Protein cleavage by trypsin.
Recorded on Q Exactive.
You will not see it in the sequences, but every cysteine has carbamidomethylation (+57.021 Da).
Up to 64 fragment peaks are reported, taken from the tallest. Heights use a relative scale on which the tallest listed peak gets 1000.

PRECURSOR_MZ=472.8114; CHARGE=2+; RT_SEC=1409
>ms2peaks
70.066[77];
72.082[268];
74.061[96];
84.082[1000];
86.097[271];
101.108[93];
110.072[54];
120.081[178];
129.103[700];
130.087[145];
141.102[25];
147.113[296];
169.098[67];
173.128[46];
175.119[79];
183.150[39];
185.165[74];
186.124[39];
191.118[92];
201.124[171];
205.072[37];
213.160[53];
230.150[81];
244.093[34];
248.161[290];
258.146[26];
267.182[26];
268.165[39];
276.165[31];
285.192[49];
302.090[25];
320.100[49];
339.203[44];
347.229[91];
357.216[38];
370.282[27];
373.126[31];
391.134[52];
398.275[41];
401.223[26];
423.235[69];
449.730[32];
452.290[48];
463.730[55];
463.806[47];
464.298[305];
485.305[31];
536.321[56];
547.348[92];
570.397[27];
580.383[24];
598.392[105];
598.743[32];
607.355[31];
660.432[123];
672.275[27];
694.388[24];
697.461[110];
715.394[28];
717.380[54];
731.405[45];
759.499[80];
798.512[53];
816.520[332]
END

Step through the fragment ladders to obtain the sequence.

The 2+ precursor at m/z 472.8114 corresponds to a neutral mass of 943.608 Da.

Series: y; read from: C-terminus; start: water plus a proton (19.018):
y1 147.113: +128.095 = K
y2 248.161: +101.048 = T
y3 347.229: +99.068 = V
y5 547.348: +200.119 = perhaps L/I + S, or T + V (order unknown)
y6 660.432: +113.084 = L/I
y7 759.499: +99.067 = V
y8 816.520: +57.021 = G
What remains between the final y ion and the whole peptide (MH+)? 128.10 = K

The b ions, taken from the N-terminus, build up from a proton (1.007):
b2 186.124: +185.117 = perhaps G + K (order unknown)
b3 285.192: +99.068 = V
b4 398.275: +113.083 = L/I
b5 485.305: +87.030 = S
b6 598.392: +113.087 = L/I
b7 697.461: +99.069 = V
b8 798.512: +101.051 = T
Going from the last b ion to the whole peptide (MH+ minus water): 128.09 = K

The peptide that matches is KGVISIVTK, with a calculated mass of 943.607 Da. The masses do not tell L from I, so that choice is not read from the ladders.

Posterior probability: 0.99
What each peak is:
V immonium 72.082
T immonium 74.061
K-NH3 immonium 84.082
L/I immonium 86.097
a1 101.108
y1-H2O 129.103
y1-NH3 130.087
y1 147.113
b2-NH3 169.098
IS-CO internal 173.128
VI-CO internal 185.165
b2 186.124
IS internal 201.124
VI internal 213.160
y2-H2O 230.150
y2 248.161
b3-H2O 267.182
b3-NH3 268.165
b3 285.192
y3 347.229
GVIS internal 357.216
a4 370.282
b4 398.275
precursor-H2O^2 463.806
precursor-NH3^2 464.298
b5 485.305
y5 547.348
a6 570.397
b6-H2O 580.383
b6 598.392
y6 660.432
b7 697.461
y7 759.499
b8 798.512
y8 816.520